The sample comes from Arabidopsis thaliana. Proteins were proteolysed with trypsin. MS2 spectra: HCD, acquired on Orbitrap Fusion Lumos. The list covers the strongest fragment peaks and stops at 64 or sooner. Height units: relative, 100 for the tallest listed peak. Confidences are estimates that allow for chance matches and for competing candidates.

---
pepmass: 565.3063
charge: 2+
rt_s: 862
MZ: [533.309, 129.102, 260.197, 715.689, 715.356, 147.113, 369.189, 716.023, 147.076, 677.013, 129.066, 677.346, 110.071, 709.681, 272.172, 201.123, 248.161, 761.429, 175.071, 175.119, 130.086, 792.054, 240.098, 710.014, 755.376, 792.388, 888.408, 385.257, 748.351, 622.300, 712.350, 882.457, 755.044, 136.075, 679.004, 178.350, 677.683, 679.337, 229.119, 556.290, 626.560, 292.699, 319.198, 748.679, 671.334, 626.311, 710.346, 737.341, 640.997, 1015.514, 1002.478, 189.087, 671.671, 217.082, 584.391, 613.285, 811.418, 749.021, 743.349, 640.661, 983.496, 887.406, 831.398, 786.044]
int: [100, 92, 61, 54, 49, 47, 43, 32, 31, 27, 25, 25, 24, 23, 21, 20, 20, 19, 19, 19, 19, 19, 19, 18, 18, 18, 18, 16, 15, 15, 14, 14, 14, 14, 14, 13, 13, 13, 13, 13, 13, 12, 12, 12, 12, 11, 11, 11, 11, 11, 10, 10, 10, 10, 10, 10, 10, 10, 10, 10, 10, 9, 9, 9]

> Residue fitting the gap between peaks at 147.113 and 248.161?
Gap of 101.048 observed, consistent with residue mass 101.048 for threonine (T).

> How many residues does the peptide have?
Length: 10 residues.

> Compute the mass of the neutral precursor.
It comes to 1128.598 Da, via (m/z − 1.00728) × 2.

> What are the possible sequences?
RPDPM[Oxidation]VVATK (near certain)

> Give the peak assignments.
y1-H2O 129.102
y1-NH3 130.086
y1 147.113
y2 248.161
y3 319.198
b3 369.189
p-CH4SO(2+) 533.309
p-H2O(2+) 556.290
b5 613.285
b6 712.350
y7 761.429
b7 811.418
b8 882.457
b9 983.496

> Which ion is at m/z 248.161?
Identity of m/z 248.161: y2 - the last 2 residues (TK), charge 1+.

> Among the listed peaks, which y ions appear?
y1, y2, y3 and y7.

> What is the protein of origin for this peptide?
Alpha-dioxygenase 1 (DOX1, Q9SGH6), residues 127 to 136 (not unique: other genes encoding it, 3).